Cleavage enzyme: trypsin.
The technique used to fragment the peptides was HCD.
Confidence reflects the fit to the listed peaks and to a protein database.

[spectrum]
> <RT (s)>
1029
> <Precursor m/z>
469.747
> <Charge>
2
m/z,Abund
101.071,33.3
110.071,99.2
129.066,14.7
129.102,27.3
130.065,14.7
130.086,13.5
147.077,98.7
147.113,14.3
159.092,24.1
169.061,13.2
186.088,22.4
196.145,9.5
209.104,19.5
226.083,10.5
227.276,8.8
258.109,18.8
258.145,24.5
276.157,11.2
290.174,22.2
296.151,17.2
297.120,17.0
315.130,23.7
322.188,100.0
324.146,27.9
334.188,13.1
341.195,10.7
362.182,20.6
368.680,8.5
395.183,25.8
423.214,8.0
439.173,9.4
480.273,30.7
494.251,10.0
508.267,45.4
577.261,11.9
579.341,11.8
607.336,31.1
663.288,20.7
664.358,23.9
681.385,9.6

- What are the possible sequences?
  1) IAHWVGQGA | confident, 99%

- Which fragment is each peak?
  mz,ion
322.188,b3
110.071,imm(H)
147.077,y2
508.267,b4
101.071,imm(Q)
607.336,b5
480.273,a4
324.146,internal HW
395.183,internal AHW
159.092,imm(W)
664.358,b6
315.130,y4-NH3
186.088,internal GQ
209.104,internal AH
258.109,y3-NH3
296.151,internal HW-CO
129.066,y2-H2O
579.341,a5
494.251,internal AHWV
423.214,internal HWV

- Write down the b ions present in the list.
  b3, b4, b5 and b6.

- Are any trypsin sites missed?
  Count: 0.

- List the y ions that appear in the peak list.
  y2.